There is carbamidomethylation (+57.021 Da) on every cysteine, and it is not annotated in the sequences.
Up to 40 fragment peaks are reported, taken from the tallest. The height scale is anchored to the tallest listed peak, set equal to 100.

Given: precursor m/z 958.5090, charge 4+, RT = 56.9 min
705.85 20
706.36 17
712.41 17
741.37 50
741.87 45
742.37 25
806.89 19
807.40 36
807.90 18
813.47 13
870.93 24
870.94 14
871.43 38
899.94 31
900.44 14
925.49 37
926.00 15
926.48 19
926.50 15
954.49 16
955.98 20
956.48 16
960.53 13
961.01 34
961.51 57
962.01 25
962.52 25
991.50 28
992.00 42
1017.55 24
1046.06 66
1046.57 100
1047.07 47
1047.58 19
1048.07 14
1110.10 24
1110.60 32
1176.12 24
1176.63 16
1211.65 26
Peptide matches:
1. AALEHPDFVIGFIAMQGLAPAHPNLMYITPGVQLAK [0.90]
Chemical formula: C178H276N44O46S2
Monoisotopic mass: 3830.0052 Da
Error: +0.4 ppm
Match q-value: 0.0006
Protein: Uridine 5'-monophosphate synthase (OPRT-OMPDC, Q5H7T3)
Order not shown by the fragments: A1-I13, P20-I28, P30-K36
Peak labels:
- b13(2+), 705.85
- y7, 712.41
- b14(2+), 741.37
- b15(2+), 806.89
- y8, 813.47
- b16(2+), 870.93
- y17(2+), 925.49
- b18(2+), 955.98
- y18(2+), 961.51
- b19(2+), 992.00
- y19(2+), 1017.55
- y20(2+), 1046.57
- y21(2+), 1110.60
- y22(2+), 1176.12

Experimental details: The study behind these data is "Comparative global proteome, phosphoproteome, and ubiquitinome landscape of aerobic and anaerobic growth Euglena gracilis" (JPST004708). The sample was prepared from Euglena gracilis. Conditions of this sample: strain: NIES-48; material: cells; treatment: anaerobic (sealed, dark, no shaking, 2 days); medium: nitrogen-free modified Cramer-Myers medium pH 3.5; extract: K-epsilon-GG ubiquitin remnant peptide enrichment; method: timsTOF HT, 60 min gradient, DDA. Enzyme used for proteolysis: trypsin. MS2 resolution: low (0.5 m/z tolerance).